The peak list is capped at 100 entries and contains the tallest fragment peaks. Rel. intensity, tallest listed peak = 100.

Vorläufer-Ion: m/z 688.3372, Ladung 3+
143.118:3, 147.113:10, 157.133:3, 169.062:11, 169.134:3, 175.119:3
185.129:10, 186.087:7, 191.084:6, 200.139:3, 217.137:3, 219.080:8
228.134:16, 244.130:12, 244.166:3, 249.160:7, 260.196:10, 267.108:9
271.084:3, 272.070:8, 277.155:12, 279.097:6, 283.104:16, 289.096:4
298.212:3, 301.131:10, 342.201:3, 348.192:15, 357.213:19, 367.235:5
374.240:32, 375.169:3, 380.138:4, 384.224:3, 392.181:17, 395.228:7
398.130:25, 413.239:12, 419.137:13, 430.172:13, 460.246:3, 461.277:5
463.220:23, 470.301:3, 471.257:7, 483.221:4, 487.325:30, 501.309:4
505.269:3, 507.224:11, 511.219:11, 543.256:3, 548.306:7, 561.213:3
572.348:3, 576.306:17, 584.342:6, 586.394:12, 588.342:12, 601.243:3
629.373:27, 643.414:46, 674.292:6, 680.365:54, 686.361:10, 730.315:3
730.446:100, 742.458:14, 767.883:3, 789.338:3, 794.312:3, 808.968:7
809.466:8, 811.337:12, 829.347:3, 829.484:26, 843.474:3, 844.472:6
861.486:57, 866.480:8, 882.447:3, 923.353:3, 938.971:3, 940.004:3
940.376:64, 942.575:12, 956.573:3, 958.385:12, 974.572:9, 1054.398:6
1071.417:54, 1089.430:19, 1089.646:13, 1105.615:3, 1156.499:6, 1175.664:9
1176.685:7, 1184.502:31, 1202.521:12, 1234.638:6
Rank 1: EGNDLYHEMIMSGVINLK, 99%
Modified residues: none | Bonds covered: 13 of 17 | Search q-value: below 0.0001 | Observed mass: 2061.990 Da
Peak labels: 147.11 y1, 169.06 b2-H2O, 191.08 int(MS-CO), 200.14 int(IN-CO), 219.08 int(MS), 228.13 int(IN), 244.13 int(SGV), 244.17 y4++, 249.16 int(LY-CO), 260.20 y2, 267.11 int(HE), 277.16 int(LY), 283.10 b3-H2O, 301.13 int(YH), 357.21 y3-NH3, 374.24 y3, 375.17 int(MSGV), 384.22 int(GVIN), 392.18 int(DLY), 398.13 b4-H2O, 430.17 int(YHE), 470.30 y4-NH3, 487.33 y4, 511.22 b5-H2O, 543.26 int(LYHE), 561.21 int(YHEM), 586.39 y5, 643.41 y6, 686.36 y12++, 730.45 y7, 811.34 b7-H2O, 829.35 b7, 843.47 y8-H2O, 861.49 y8, 938.97 y16++, 940.38 b8-H2O, 958.39 b8, 974.57 y9, 1071.42 b9-H2O, 1089.43 b9, 1105.62 y10, 1184.50 b10-H2O, 1202.52 b10

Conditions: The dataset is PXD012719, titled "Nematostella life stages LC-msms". The analysed material came from Nematostella vectensis. Enzymatic digestion was performed using trypsin. Fragmentation by HCD; spectra measured on Q Exactive.